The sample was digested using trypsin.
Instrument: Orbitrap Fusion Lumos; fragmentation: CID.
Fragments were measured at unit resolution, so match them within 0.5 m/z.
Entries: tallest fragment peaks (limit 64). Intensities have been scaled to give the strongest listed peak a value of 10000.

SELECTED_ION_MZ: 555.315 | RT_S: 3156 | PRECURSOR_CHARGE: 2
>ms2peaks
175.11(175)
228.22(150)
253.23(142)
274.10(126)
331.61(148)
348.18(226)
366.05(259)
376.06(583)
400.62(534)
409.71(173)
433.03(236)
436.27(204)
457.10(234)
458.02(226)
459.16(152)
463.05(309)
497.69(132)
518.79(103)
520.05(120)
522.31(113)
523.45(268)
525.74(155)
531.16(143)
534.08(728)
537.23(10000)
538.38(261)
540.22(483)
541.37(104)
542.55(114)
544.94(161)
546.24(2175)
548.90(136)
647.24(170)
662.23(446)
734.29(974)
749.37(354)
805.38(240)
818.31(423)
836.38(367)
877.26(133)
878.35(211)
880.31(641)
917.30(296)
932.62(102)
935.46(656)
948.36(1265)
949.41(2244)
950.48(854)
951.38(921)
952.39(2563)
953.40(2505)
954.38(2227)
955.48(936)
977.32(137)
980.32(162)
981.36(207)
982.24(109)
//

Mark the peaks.
348.18 a1
376.06 b1
463.05 b2
534.08 b3
546.24 precursor-H2O(2+)
662.23 b4
734.29 y7
749.37 b5
818.31 b6-H2O
836.38 b6
917.30 b7-H2O
935.46 b7

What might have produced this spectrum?
(tmtpro)-ASAQSSVR - 0.99